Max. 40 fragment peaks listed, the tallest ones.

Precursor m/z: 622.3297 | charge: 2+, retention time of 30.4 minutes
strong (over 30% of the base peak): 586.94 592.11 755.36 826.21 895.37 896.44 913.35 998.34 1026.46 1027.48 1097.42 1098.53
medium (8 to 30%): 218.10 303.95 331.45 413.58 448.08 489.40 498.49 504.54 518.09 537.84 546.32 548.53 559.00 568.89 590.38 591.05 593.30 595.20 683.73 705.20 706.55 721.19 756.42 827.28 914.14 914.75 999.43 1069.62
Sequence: [+57.0215]-RNTYYASIAK
Match confidence: 35%
Not ruled out: other - 65%
Neutral mass: 1242.645 Da
Fragment assignments: 1026.46 = b8, 1097.42 = b9, 913.35 = b7, 895.37 = b7-H2O, 592.11 = b4, 826.21 = b6, 1027.48 = b8 iso1, 1098.53 = b9 iso1, 896.44 = b7-H2O iso1, 755.36 = b5, 593.30 = b4 iso1, 827.28 = b6 iso1, 489.40 = y5, 218.10 = y2

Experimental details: The sample derives from Mus musculus. Recorded for this sample: material: heart ventricle lysate. Proteins were subjected to digestion with trypsin. Instrument: LTQ Orbitrap Discovery (fragmentation by CID). Low-resolution MS/MS; allow 0.5 m/z on fragment masses.